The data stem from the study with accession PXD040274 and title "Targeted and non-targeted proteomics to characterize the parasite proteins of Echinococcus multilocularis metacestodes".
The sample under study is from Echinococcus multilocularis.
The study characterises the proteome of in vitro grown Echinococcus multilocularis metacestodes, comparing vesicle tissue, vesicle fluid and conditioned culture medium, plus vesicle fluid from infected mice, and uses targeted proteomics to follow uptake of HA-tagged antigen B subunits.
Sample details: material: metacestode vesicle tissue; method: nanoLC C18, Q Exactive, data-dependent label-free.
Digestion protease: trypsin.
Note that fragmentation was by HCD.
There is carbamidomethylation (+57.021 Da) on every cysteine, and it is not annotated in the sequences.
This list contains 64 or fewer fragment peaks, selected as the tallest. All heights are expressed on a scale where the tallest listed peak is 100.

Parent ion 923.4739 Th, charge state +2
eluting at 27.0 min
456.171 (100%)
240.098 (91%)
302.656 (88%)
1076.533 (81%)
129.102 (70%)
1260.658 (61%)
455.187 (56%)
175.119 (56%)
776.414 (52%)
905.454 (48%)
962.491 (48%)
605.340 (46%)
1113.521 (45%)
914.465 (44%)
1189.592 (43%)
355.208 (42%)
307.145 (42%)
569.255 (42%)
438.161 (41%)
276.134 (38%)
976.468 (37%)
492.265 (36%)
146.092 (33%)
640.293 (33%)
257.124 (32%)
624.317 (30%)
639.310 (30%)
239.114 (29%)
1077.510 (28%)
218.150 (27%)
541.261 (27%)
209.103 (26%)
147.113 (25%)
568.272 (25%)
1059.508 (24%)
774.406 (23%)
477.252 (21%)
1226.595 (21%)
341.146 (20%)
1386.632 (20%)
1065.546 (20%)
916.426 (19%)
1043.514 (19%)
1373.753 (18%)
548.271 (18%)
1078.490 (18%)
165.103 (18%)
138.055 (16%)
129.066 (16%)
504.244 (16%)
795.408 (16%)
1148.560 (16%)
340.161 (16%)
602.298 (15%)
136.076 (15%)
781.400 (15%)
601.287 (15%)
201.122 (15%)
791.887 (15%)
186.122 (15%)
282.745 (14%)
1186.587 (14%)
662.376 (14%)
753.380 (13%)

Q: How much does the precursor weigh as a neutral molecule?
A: M = (m/z − 1.00728) × 2 = 1844.933 Da.

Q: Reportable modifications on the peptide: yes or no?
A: No, there is none to report.

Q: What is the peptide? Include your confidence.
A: QQTDIAINWGGGLHHAK [0.99]

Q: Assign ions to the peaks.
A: y_1 = 147.113; y_2 = 218.150; y_3 = 355.208; y_4 = 492.265; y_6 = 662.376; y_8 = 776.414; y_9 = 962.491; y_10 = 1076.533; y_12 = 1260.658; y_13 = 1373.753; y_15++ = 795.408; b_2 = 257.124; y_1-H2O = 129.102; y_2-NH3 = 201.122; y_10-NH3 = 1059.508; b_2-H2O = 239.114; b_2-NH3 = 240.098; b_3-H2O = 340.161; b_3-NH3 = 341.146; b_4-H2O = 455.187; b_4-NH3 = 456.171; b_5-H2O = 568.272; b_5-NH3 = 569.255; b_6-H2O = 639.310; b_6-NH3 = 640.293; b_7-NH3 = 753.380; precursor-H2O++ = 914.465; int HA = 209.103
Probable second peptide in the scan: FQVSCIHSDLTQEQR [z=2] - y_1 = 175.119; b_2 = 276.134; y_6 = 774.406; y_8 = 976.468; y_9 = 1113.521; y_11 = 1386.632